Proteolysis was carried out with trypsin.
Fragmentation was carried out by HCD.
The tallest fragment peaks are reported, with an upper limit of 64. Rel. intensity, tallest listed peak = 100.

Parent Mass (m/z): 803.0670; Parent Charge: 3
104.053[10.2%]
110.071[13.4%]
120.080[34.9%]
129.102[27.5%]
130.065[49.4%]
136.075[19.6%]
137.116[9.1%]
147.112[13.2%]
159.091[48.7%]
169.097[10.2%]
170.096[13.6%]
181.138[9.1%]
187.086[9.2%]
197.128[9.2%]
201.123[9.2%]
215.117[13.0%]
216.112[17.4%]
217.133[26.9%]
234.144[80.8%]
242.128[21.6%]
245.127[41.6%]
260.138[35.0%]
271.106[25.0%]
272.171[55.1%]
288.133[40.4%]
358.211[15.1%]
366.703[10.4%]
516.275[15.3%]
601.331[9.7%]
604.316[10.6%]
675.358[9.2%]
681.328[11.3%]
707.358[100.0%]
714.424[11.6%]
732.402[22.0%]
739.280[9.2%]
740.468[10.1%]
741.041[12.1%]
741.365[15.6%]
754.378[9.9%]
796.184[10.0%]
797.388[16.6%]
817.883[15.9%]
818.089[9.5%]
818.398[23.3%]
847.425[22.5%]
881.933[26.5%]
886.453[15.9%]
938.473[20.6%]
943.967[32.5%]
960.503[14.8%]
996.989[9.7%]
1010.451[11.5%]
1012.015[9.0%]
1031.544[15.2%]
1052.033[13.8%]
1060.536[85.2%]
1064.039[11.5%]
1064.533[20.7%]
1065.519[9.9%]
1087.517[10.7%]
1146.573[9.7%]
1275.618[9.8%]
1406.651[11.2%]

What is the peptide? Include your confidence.
WTPFIKDIMEDAIDNRLDSK, secure, 99%

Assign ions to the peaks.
{"104.053": "M immonium", "120.080": "F immonium", "129.102": "y1-H2O", "147.112": "y1", "159.091": "W immonium", "217.133": "internal-PF-CO", "234.144": "y2", "245.127": "internal-PF", "260.138": "a2", "288.133": "b2", "358.211": "internal-PFI", "366.703": "y6²⁺", "516.275": "y9²⁺", "601.331": "y5-NH3", "707.358": "y18³⁺", "732.402": "y6", "741.041": "y19³⁺", "797.388": "parent-NH3³⁺", "817.883": "y14²⁺", "847.425": "y7", "881.933": "y15²⁺", "938.473": "y16²⁺", "960.503": "y8", "1012.015": "y17²⁺", "1031.544": "y9", "1052.033": "y18-NH3²⁺", "1060.536": "y18²⁺", "1087.517": "b18²⁺", "1146.573": "y10", "1275.618": "y11", "1406.651": "y12"}